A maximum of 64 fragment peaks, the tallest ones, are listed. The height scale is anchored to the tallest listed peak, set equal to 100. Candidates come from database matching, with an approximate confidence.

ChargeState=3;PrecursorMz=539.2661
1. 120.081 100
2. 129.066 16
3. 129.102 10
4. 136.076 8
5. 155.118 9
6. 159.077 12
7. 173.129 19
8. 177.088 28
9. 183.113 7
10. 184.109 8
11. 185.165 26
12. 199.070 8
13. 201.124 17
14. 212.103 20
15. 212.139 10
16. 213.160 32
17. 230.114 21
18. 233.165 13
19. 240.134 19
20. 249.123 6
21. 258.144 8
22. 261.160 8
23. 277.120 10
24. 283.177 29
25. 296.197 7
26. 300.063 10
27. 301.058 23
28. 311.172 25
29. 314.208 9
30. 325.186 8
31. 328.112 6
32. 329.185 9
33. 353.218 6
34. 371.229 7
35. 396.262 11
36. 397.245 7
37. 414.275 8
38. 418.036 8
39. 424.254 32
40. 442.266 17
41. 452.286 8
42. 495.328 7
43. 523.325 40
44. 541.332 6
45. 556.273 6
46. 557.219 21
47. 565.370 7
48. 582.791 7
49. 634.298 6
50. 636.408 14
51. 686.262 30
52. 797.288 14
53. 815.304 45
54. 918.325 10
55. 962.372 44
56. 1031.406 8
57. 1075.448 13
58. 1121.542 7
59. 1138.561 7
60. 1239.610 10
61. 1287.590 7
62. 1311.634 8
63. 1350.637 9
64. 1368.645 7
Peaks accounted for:
m/z 177.088: y2+
m/z 328.112: y3+
m/z 557.219: y5+
m/z 686.262: y6+
m/z 815.304: y7+
m/z 962.372: y8+
m/z 1075.448: y9+
m/z 129.066: b2+
m/z 230.114: b3+
m/z 329.185: b4+
m/z 442.266: b5+
m/z 541.332: b6+
m/z 159.077: y2-H2O+
m/z 797.288: y7-H2O+
m/z 212.103: b3-H2O+
m/z 311.172: b4-H2O+
m/z 424.254: b5-H2O+
m/z 523.325: b6-H2O+
m/z 636.408: b7-H2O+
m/z 414.275: a5+
m/z 173.129: internal TV-CO
m/z 183.113: internal TV-H2O
m/z 185.165: internal VL-CO
m/z 201.124: internal TV
m/z 213.160: internal VL
m/z 233.165: internal LF-CO
m/z 240.134: internal GTV-H2O
m/z 249.123: internal FE-CO
m/z 258.144: internal GTV
m/z 261.160: internal LF
m/z 277.120: internal FE
m/z 296.197: internal TVL-H2O
m/z 314.208: internal TVL
m/z 371.229: internal GTVL
m/z 120.081: imm. F
ID: AGTVLVLFEETQESA, carrying a sodium ion in place of a proton (+21.982 Da) at an undetermined site [highly likely, 90%]
Protein match: Uncharacterized protein (SMACR_01282, A0A8S8ZXI4) | Location: 729-743 | Protein's organism: Sordaria macrospora | Measured neutral mass: 1614.776 Da

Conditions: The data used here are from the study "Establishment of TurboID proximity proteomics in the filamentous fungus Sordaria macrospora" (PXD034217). Material from Sordaria macrospora was analysed. Sample details: material: mycelium; medium: Sordaria Westergaard's medium with 50 nM biotin and 40 mg/L arginine; time: 4 days growth; treatment: biotin boost 10 µM, 30 min; extract: biotin affinity purification (Strep-Tactin). Proteins were cut into peptides with trypsin. The data come from Q Exactive HF. Fragments with a clear isotope pattern were recalculated as singly charged ions.